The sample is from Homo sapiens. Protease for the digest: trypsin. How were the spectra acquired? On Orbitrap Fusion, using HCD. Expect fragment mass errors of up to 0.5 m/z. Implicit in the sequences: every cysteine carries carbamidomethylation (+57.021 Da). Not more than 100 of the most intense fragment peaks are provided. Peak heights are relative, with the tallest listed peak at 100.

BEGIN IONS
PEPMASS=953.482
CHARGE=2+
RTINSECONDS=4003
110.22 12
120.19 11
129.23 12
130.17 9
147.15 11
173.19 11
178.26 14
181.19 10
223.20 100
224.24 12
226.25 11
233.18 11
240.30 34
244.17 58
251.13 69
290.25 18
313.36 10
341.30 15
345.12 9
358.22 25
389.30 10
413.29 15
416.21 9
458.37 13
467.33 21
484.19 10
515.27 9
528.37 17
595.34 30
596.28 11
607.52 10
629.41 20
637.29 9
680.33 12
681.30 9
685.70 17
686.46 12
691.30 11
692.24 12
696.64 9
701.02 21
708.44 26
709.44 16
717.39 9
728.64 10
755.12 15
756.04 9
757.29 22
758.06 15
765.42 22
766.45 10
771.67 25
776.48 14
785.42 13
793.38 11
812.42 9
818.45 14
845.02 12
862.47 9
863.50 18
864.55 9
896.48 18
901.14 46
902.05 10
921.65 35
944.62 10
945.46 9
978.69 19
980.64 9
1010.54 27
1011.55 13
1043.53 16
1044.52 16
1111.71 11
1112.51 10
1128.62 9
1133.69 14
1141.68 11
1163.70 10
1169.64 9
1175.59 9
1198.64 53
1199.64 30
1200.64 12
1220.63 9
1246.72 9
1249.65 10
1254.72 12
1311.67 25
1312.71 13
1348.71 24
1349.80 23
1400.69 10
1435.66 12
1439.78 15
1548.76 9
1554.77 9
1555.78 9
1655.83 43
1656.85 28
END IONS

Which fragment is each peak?
a2 223.20 | b2 251.13 | y2 244.17 | y11 1198.64 | y15 1655.83 | b5 595.34 | y11 isotope 1199.64 | y15 isotope 1656.85 | y9 1010.54 | b6 708.44 | y12 1311.67 | y3 358.22 | b7 765.42 | b4 467.33 | y6 629.41 | y8 863.50 | b8 896.48 | y5 528.37 | b9 1043.53 | y13 1439.78 | y7 776.48 | y9 isotope 1011.55 | y12 isotope 1312.71 | a6 680.33 | y1-H2O 129.23 | b13 1435.66 | b2-H2O 233.18 | b6-NH3 691.30 | y1 147.15 | b5 isotope 596.28 | y2-H2O 226.25 | y10 1141.68 | F immonium 120.19 | b7 isotope 766.45 | p-H2O++ 944.62 | a11 1249.65 | b14 1548.76 | y14 1554.77 | y8 isotope 864.55 | y14 isotope 1555.78

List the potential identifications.
HITDQIGMFSFTGLNPK, probability 0.99

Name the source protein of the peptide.
Aspartate aminotransferase, cytoplasmic (GOT1, P17174), residues 353 to 369.

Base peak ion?
The ion at m/z 223.20 is a2, corresponding to the first 2 residues (HI), charge 1+, minus CO.

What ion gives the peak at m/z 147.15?
m/z 147.15 is assigned as y1, that is, the last residue (K), charge 1+.

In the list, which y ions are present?
y1, y2, y3, y5, y6, y7, y8, y9, y10, y11, y12, y13, y14 and y15.